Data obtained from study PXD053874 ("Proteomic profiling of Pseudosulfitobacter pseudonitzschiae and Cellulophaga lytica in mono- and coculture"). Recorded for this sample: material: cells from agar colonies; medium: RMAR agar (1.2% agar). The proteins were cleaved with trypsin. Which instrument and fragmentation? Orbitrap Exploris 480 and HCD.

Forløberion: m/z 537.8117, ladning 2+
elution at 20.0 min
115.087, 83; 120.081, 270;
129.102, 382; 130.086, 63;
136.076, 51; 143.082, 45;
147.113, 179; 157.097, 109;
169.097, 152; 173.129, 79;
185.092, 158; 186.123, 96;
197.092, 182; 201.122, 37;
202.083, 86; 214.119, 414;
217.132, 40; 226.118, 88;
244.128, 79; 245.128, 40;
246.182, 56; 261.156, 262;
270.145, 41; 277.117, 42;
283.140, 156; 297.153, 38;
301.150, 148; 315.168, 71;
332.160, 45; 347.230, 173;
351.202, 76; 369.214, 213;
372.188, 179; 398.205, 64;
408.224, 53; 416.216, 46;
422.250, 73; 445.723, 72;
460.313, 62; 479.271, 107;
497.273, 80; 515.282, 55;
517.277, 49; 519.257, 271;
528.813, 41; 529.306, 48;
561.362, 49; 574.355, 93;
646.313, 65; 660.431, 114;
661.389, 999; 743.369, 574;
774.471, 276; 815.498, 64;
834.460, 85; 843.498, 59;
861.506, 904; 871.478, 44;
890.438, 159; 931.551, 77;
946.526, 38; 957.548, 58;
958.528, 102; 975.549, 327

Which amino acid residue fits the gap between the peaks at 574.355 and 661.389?
The spacing comes out at 87.034. That corresponds to serine (S), residue mass 87.032.

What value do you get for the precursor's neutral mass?
Computed: 1073.609 Da. Method: (m/z − 1.00728) × 2.

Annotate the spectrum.
147.11 = y1, 246.18 = y2, 347.23 = y3, 460.31 = y4, 574.36 = y5, 661.39 = y6, 774.47 = y7, 861.51 = y8, 975.55 = y9, 214.12 = b2, 301.15 = b3, 129.10 = y1-H2O, 130.09 = y1-NH3, 843.50 = y8-H2O, 422.25 = y8-H2O++, 958.53 = y9-NH3, 479.27 = y9-H2O++, 197.09 = b2-NH3, 283.14 = b3-H2O, 186.12 = a2, 173.13 = SI-CO internal, 201.12 = SI internal, 202.08 = NS internal, 297.15 = NSI-H2O internal, 315.17 = NSI internal, 416.22 = SNIT internal

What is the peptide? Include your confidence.
#1 VNSISNITVK (confidence 99%)
Another precursor seems to contribute: SPFPEEVNR [z=2] - 185.09 = b2, 332.16 = b3, 517.28 = y4, 646.31 = y5, 743.37 = y6, 890.44 = y7